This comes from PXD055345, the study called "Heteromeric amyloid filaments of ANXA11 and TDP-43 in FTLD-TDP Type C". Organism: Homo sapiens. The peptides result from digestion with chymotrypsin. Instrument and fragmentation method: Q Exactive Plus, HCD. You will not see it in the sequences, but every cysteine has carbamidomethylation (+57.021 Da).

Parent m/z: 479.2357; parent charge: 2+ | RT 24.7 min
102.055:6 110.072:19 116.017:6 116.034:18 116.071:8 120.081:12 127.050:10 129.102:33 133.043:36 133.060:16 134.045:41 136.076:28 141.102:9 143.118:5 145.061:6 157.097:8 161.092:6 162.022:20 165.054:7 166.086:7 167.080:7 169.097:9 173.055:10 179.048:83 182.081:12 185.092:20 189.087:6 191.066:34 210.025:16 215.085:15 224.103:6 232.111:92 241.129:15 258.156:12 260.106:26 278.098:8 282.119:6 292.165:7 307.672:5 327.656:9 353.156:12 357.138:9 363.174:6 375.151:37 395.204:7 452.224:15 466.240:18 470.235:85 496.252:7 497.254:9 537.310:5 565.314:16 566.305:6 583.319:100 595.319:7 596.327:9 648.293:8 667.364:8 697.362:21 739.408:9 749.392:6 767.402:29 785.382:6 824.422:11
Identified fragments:
  134.045 y1
  191.066 y2
  278.098 y3
  375.151 y4
  258.156 b2
  470.235 b4
  583.319 b5
  292.165 b5 2+
  767.402 b7
  824.422 b8
  116.034 y1-H2O
  173.055 y2-H2O
  357.138 y4-H2O
  241.129 b2-NH3
  452.224 b4-H2O
  565.314 b5-H2O
  749.392 b7-H2O
  739.408 a7
Suggested sequence: TRPDLPSGD
How sure: 0.99
Modifications: none
Formula: C39H64N12O16
Explained intensity: 40%
Bond coverage: 6 of 8
Precursor neutral mass: 956.457 Da
Residues whose order the peaks leave open: T1-R2, P3-D4